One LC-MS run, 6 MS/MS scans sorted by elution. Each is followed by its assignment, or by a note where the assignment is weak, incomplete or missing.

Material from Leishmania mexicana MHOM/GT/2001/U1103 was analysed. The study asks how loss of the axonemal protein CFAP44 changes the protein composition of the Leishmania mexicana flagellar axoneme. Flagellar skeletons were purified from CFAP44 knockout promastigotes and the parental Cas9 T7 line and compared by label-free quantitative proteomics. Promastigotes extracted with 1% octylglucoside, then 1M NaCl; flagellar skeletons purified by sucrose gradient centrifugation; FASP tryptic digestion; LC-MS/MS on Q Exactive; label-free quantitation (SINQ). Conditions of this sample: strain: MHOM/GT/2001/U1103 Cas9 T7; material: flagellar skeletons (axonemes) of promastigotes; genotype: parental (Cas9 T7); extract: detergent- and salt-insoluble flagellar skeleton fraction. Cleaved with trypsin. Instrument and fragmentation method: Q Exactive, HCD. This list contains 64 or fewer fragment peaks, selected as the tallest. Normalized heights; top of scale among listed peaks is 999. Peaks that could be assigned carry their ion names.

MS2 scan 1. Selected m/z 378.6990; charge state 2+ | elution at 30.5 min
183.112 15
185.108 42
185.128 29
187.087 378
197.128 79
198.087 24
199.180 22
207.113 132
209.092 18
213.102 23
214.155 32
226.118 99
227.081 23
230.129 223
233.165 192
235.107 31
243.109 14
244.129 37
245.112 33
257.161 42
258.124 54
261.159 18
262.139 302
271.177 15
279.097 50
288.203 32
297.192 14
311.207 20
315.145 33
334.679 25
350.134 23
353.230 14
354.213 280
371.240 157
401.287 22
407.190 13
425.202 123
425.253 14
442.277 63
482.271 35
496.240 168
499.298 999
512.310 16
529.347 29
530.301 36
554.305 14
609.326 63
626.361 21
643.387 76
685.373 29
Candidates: none found
Some peaks fit a peptide that may have been co-isolated: AWGAPVR, 2+, precursor 378.71. Ions: b(2) (258.124), b(3) (315.145), y(3) (371.240), y(4) (442.277), y(5) (499.298), y(6) (685.373)

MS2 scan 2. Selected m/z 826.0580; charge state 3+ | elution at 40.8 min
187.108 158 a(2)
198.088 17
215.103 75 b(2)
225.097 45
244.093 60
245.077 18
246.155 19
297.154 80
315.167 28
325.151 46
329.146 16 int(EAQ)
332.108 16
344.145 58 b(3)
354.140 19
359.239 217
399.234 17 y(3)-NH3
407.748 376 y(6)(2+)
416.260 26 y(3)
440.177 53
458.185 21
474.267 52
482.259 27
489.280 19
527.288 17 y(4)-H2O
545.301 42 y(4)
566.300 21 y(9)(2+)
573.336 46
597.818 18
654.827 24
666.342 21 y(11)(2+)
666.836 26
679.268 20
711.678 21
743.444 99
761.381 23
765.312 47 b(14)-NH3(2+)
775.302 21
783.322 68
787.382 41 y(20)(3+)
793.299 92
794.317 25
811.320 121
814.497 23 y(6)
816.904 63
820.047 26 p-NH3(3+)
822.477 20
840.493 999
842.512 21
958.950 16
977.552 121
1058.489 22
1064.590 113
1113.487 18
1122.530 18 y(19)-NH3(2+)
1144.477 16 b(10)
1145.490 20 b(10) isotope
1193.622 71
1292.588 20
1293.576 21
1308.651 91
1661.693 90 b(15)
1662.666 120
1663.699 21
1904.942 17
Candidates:
  DVEAQQSDRDAEMADLREQLR with an M+1 precursor: strong, 90%
Mods: none
Elemental formula: C98H163N33O40S
Cleavages seen: 8 of 20
Order not fixed by the main ion series: A4-D10, A11-E12, M13-D15, L16-R17, Q19-R21
Further peaks fit a co-eluting peptide: EGGVDESHPGLVDLAR, 2+, precursor 825.91. Ions: b(3) (244.093), y(2) (246.155), y(3) (359.239), b(5) (458.185), y(4) (474.267), y(5) (573.336), y(7) (743.444), b(8) (811.320), y(8) (840.493), y(9) (977.552), y(10) (1064.590), y(11) (1193.622), y(12) (1308.651)

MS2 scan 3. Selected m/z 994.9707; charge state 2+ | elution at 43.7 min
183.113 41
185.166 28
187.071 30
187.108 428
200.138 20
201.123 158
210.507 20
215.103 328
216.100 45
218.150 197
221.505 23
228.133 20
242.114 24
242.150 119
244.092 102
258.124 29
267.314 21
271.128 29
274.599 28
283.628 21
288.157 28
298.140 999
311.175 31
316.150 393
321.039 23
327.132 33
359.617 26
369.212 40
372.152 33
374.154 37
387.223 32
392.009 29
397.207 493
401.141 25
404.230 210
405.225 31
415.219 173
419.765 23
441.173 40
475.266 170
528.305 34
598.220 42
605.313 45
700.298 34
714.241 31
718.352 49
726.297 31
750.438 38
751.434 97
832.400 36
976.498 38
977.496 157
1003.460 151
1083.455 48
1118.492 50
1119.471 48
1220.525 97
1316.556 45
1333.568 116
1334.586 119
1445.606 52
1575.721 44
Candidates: no reliable match

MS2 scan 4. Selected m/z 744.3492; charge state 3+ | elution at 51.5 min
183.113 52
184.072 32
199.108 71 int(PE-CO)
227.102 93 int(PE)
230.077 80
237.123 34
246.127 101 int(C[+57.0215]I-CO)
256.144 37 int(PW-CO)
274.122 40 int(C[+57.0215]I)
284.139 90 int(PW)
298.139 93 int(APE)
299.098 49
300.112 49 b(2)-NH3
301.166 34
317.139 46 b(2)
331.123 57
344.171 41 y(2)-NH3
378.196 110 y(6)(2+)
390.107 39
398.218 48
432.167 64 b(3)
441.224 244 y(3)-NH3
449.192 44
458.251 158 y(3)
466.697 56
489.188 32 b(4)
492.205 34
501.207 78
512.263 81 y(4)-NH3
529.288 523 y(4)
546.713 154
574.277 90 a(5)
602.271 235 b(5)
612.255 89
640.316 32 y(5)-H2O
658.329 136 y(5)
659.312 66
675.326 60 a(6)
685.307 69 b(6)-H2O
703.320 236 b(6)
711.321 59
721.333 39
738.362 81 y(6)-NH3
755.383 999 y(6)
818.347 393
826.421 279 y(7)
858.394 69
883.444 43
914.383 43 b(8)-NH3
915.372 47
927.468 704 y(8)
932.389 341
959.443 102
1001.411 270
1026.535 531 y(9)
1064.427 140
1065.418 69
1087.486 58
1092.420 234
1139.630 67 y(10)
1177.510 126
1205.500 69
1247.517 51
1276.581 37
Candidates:
  C[+57.0215]RDGLTNNC[+57.0215]IVTAPEAPWR with an M+1 precursor: strong, 90%
Mods: carbamidomethylation on C1 and carbamidomethylation on C9
Elemental formula: C93H148N30O30S2
Cleavages seen: 13 of 18
Order not fixed by the main ion series: C1-R2, N7-C9, P17-R19

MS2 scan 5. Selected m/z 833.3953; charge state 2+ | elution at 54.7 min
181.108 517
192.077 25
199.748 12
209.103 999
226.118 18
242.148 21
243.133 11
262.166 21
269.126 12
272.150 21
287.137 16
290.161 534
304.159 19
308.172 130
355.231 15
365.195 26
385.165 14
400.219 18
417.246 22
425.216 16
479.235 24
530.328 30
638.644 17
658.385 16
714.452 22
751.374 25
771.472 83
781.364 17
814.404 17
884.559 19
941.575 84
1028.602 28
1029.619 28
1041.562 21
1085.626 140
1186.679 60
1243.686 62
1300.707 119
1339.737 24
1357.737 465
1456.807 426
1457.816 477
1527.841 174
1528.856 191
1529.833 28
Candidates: not identified

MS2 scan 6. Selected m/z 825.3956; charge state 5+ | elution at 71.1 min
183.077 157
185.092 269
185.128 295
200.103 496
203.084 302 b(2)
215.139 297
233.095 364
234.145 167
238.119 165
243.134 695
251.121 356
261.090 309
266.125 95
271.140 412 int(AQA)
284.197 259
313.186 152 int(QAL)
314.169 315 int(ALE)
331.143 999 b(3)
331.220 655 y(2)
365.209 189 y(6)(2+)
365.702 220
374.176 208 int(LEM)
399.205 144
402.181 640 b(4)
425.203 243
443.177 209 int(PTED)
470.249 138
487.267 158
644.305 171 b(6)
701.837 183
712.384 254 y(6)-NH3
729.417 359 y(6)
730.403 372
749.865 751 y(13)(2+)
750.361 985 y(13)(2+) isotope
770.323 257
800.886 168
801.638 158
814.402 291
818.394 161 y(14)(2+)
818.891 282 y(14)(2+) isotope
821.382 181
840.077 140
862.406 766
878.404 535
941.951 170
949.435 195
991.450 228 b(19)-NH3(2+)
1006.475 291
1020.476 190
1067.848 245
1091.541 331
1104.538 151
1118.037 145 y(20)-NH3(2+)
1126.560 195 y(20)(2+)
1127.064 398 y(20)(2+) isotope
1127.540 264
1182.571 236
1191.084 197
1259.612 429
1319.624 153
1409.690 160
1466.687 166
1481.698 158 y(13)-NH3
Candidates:
  MAQALEMFGPTEDALHQAGIEFVHPAEEVEDGNLNRR with an M+1 precursor: strong, 90%
Mods: none
Elemental formula: C177H273N51O59S2
Cleavages seen: 9 of 36
Order not fixed by the main ion series: M1-A2, L5-E6, M7-Q17, A18-V23, P25-D31, G32-N35